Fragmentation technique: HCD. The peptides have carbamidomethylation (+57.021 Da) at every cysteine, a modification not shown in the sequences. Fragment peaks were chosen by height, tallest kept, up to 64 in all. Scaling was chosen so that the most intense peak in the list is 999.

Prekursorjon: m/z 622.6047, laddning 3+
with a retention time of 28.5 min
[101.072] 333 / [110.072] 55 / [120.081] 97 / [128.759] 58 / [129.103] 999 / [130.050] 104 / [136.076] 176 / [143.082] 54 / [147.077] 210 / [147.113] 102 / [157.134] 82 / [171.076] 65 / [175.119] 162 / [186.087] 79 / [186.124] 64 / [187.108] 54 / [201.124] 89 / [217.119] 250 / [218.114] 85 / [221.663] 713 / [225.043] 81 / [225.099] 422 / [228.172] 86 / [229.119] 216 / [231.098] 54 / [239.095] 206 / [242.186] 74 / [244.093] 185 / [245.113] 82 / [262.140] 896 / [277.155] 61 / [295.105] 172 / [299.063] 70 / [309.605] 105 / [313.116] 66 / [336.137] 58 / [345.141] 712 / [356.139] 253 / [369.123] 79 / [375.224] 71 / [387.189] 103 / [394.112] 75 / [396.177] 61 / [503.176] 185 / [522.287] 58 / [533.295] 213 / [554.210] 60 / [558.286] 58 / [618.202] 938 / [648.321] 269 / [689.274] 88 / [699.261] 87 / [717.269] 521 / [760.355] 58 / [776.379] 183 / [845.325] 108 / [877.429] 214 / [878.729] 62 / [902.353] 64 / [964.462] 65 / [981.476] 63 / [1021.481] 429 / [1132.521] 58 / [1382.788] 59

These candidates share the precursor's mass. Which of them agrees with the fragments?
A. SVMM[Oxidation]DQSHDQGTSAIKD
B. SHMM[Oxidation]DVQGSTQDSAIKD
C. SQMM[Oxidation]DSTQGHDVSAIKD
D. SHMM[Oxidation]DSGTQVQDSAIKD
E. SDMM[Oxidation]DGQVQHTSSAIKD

B = SHMM[Oxidation]DVQGSTQDSAIKD.

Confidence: 95%
Fragment assignments:
101.07  Imm-Q
110.07  Imm-H
186.09  QG internal
225.10  b2
242.19  IK internal
244.09  QD internal
245.11  y2-NH3
262.14  y2
309.61  b5²⁺
345.14  TQD internal
356.14  b3
375.22  y3
387.19  DSAI internal
394.11  MM[Oxidation]D internal
503.18  b4
533.30  y5
618.20  b5
648.32  y6
689.27  a6
699.26  b6-H2O
717.27  b6
776.38  y7
845.33  b7
877.43  y8
902.35  b8
964.46  y9
1021.48  y10
1132.52  y11-NH3